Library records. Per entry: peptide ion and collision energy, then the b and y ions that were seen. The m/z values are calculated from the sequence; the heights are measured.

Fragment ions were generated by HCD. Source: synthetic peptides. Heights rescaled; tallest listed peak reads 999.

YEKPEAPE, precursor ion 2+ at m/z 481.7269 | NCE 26
(245.113 | 999)(y2) (293.113 | 160)(b2) (316.150 | 60)(y3) (408.200 | 140)(b7^2) (542.246 | 80)(y5) (647.304 | 60)(b5)
(670.341 | 360)(y6) (718.341 | 539)(b6) (799.383 | 160)(y7)

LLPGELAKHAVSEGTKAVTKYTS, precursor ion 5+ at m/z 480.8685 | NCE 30
(106.050 | 217)(y1) (207.098 | 608)(y2) (227.175 | 999)(b2) (300.155 | 130)(y5^2) (370.161 | 130)(y3) (449.256 | 130)(y8^2)
(498.256 | 174)(y4) (526.942 | 652)(y15^3) (528.290 | 304)(y10^2) (569.641 | 87)(y16^3) (592.812 | 87)(y11^2) (593.320 | 217)(y17^3)
(599.304 | 521)(y5) (631.014 | 174)(y18^3) (636.328 | 478)(y12^2) (674.029 | 217)(y19^3) (685.862 | 261)(y13^2) (693.036 | 782)(y20^3)
(698.372 | 304)(y6) (721.380 | 434)(y14^2) (725.387 | 130)(y21^3) (769.409 | 348)(y7) (789.910 | 217)(y15^2) (897.504 | 43)(y8)

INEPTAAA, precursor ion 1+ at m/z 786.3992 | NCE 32
(228.134 | 100)(b2) (333.177 | 60)(y4) (357.177 | 150)(b3) (430.230 | 999)(y5) (555.277 | 40)(b5) (559.272 | 140)(y6)
(626.314 | 290)(b6) (697.352 | 280)(b7)

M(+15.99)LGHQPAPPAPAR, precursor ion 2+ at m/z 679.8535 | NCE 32
(175.119 | 40)(y1) (261.127 | 40)(b2) (304.679 | 10)(y6^2) (318.148 | 20)(b3) (343.209 | 50)(y3) (455.207 | 140)(b4)
(511.299 | 30)(y5) (521.283 | 50)(y10^2) (549.794 | 40)(y11^2) (583.266 | 220)(b5) (606.336 | 10)(y12^2) (608.352 | 250)(y6)
(679.389 | 70)(y7) (751.356 | 60)(b7) (776.441 | 999)(y8) (904.500 | 190)(y9) (1016.498 | 20)(b10) (1041.559 | 30)(y10)
(1098.580 | 60)(y11)

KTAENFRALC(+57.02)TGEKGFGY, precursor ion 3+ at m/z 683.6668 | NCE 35
(182.081 | 799)(y1) (230.150 | 266)(b2) (239.103 | 999)(y2) (386.171 | 133)(y3) (571.287 | 533)(y5) (675.335 | 133)(b12^2)
(691.341 | 67)(b6) (700.330 | 67)(y6) (739.856 | 266)(b13^2) (753.364 | 67)(y13^2) (757.352 | 133)(y7) (810.385 | 133)(y14^2)
(832.415 | 200)(b15^2) (858.399 | 133)(y8) (874.907 | 133)(y15^2) (910.425 | 466)(y16^2) (960.949 | 533)(y17^2) (1018.430 | 67)(y9)

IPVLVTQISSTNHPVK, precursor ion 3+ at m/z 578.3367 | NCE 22
(147.113 | 261)(y1) (211.144 | 217)(b2) (310.213 | 261)(b3) (343.234 | 130)(y3) (391.711 | 87)(y7^2) (435.227 | 174)(y8^2)
(491.769 | 87)(y9^2) (522.365 | 87)(b5) (555.799 | 43)(y10^2) (594.336 | 43)(y5) (606.323 | 304)(y11^2) (655.857 | 348)(y12^2)
(695.383 | 87)(y6) (712.399 | 695)(y13^2) (751.471 | 304)(b7) (761.933 | 912)(y14^2) (782.416 | 304)(y7) (793.949 | 87)(b15^2)
(810.459 | 999)(y15^2) (864.555 | 87)(b8) (869.448 | 521)(y8) (982.532 | 130)(y9)

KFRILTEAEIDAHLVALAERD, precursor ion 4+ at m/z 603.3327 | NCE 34
(134.045 | 50)(y1) (290.146 | 20)(y2) (419.188 | 10)(y3) (444.769 | 20)(b7^2) (480.287 | 20)(b8^2) (490.226 | 50)(y4)
(508.944 | 70)(b13^3) (512.283 | 40)(y9^2) (544.809 | 40)(b9^2) (546.638 | 30)(b14^3) (547.801 | 50)(y10^2) (603.340 | 999)(b16^3)
(605.315 | 30)(y11^2) (658.864 | 60)(b11^2) (661.857 | 30)(y12^2) (674.347 | 140)(y6) (694.383 | 60)(b12^2) (726.378 | 20)(y13^2)
(761.409 | 30)(y20^3) (761.897 | 30)(y14^2) (762.912 | 40)(b13^2) (773.415 | 150)(y7) (826.418 | 10)(y15^2) (886.499 | 60)(y8)
(888.530 | 20)(b7) (959.567 | 10)(b8)

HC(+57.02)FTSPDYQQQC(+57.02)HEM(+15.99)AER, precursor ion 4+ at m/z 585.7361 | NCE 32
(175.119 | 337)(y1) (273.610 | 53)(b4^2) (298.097 | 936)(b2) (304.162 | 53)(y2) (375.199 | 105)(y3) (394.671 | 126)(y6^2)
(445.165 | 284)(b3) (474.687 | 315)(y7^2) (499.207 | 42)(y11^3) (504.698 | 32)(b8^2) (522.234 | 210)(y4) (538.716 | 147)(y8^2)
(546.213 | 221)(b4) (563.889 | 84)(b13^3) (569.900 | 568)(y13^3) (602.745 | 263)(y9^2) (633.245 | 789)(b5) (651.277 | 273)(y5)
(666.775 | 210)(y10^2) (748.306 | 620)(y11^2) (788.336 | 200)(y6) (805.820 | 294)(y12^2) (845.325 | 999)(b7) (854.346 | 242)(y13^2)
(948.366 | 179)(y7) (1008.388 | 95)(b8) (1076.425 | 116)(y8) (1204.483 | 63)(y9)

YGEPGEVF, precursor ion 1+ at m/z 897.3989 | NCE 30
(166.086 | 60)(y1) (221.092 | 70)(b2) (265.155 | 60)(y2) (350.135 | 120)(b3) (447.187 | 100)(b4) (504.209 | 50)(b5)
(548.271 | 999)(y5) (633.251 | 240)(b6) (732.320 | 150)(b7)